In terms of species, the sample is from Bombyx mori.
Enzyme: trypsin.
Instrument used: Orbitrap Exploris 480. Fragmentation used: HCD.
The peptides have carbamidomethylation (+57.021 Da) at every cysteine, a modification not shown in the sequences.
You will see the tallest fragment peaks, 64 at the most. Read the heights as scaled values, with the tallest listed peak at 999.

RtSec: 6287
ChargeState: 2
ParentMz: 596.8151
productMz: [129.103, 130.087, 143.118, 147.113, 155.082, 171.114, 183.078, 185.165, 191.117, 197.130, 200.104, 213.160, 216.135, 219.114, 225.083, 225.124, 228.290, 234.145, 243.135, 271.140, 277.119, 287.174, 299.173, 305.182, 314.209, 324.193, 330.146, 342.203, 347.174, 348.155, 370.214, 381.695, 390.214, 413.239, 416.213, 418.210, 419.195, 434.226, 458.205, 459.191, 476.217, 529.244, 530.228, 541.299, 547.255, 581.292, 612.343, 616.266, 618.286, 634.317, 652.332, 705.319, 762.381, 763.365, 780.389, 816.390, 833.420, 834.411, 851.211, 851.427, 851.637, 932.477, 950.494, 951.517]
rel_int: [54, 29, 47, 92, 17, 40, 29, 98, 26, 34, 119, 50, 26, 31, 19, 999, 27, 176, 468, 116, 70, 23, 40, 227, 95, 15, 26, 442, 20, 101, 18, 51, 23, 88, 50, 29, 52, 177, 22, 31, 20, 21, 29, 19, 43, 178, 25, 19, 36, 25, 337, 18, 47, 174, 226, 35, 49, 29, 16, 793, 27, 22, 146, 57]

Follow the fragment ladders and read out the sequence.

In neutral form, the 2+ precursor at m/z 596.8151 has a mass of 1191.616 Da.

y series, C-terminal end first, starting from the mass of water plus a proton (19.018):
y1 147.113: +128.095 = K
y2 234.145: +87.032 = S
y3 305.182: +71.037 = A
y4 434.226: +129.044 = E
y5 581.292: +147.066 = F
y6 652.332: +71.040 = A
y7 780.389: +128.057 = Q
y8 851.427: +71.038 = A
y9 950.494: +99.067 = V
Between the last y ion and the whole peptide (MH+): 242.13 = perhaps E + L/I, or K + N (order unknown)

The b series is read from the N-terminus and starts from a proton (1.007):
b2 243.135: +242.128 = perhaps E + L/I, or K + N (order unknown)
b3 342.203: +99.068 = V
b4 413.239: +71.036 = A
b5 541.299: +128.060 = Q
b6 612.343: +71.044 = A

What the steps support is [242.128 Da]VAQAFEASK; they leave the rest open.

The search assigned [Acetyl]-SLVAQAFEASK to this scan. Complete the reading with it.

Gap 242.128 -> [Acetyl]-SL (242.127)
Total: 1191.614 Da calculated, 1191.616 Da from the precursor.

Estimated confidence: confident
What each peak is:
147.113 → y1
234.145 → y2
305.182 → y3
434.226 → y4
581.292 → y5
652.332 → y6
780.389 → y7
851.427 → y8
950.494 → y9
243.135 → b2
342.203 → b3
413.239 → b4
541.299 → b5
612.343 → b6
129.103 → y1-H2O
130.087 → y1-NH3
216.135 → y2-H2O
287.174 → y3-H2O
416.213 → y4-H2O
634.317 → y6-H2O
762.381 → y7-H2O
763.365 → y7-NH3
381.695 → y7-H2O^2
833.420 → y8-H2O
932.477 → y9-H2O
225.124 → b2-H2O
324.193 → b3-H2O
314.209 → a3
143.118 → internal-VA-CO
171.114 → internal-VA
185.165 → internal-LV-CO
191.117 → internal-AF-CO
200.104 → internal-AQ
213.160 → internal-LV
219.114 → internal-AF
271.140 → internal-AQA
277.119 → internal-FE
299.173 → internal-VAQ
330.146 → internal-AFE-H2O
347.174 → internal-QAF
348.155 → internal-AFE
418.210 → internal-AQAF
419.195 → internal-AFEA
476.217 → internal-QAFE